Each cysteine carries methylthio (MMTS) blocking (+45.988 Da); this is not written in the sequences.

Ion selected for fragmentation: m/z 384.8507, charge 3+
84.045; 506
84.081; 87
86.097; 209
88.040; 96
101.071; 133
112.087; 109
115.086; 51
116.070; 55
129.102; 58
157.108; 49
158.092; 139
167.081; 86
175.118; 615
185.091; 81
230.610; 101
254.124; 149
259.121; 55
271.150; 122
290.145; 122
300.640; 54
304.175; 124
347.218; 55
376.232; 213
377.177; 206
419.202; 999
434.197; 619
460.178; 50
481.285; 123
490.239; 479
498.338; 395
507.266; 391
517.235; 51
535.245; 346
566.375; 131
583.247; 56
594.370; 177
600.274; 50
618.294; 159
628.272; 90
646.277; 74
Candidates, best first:
1) RFDAQTGSDR 0.99
Modified residues: none | Chemical formula: C46H73N17O18 | Calculated monoisotopic mass: 1151.5319 Da | Precursor mass error: -1.5 ppm | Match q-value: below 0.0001 | Protein: 26S proteasome regulatory subunit 6B homolog (RPT3, P33298) | Taxon: Saccharomyces cerevisiae | Order taken from the database: R1-F2
Fragment annotation:
m/z 175.118: y1
m/z 290.145: y2
m/z 377.177: y3
m/z 434.197: y4
m/z 535.245: y5
m/z 304.175: b2
m/z 419.202: b3
m/z 490.239: b4
m/z 618.294: b5
m/z 157.108: y1-H2O
m/z 158.092: y1-NH3
m/z 517.235: y5-H2O
m/z 259.121: y5-H2O++
m/z 646.277: y6-NH3
m/z 84.045: immonium Q-NH3
m/z 88.040: immonium D
m/z 101.071: immonium Q
m/z 112.087: immonium R-NH3

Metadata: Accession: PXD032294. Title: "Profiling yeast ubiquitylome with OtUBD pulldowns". Sample: Saccharomyces cerevisiae. The sample: material: whole cell lysate, affinity pulldown eluate; medium: YPD; time: mid-exponential phase. The protein sample was treated with trypsin for digestion. Acquisition was done on Q Exactive.